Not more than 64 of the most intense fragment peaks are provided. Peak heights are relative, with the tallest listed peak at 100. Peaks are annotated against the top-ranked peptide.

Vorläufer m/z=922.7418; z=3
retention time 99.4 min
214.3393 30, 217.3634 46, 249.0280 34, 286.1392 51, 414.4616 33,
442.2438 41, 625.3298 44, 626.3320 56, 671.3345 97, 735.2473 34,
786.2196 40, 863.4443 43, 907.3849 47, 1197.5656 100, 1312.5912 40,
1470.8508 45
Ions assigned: 625.3298 y5 | 863.4443 y7 | 1197.5656 y11 | 1312.5912 y12 | 286.1392 b3 | 907.3849 y16-NH3++
Best match: GEVFAGGNGFQDFQDGGGYTHTTFTR (low, 60%)

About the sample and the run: The sample comes from Sparus aurata. Conditions of this sample: material: liver; trial: overcrowding; time: 54 days. Digestion was done with trypsin. The spectra were recorded on Q Exactive.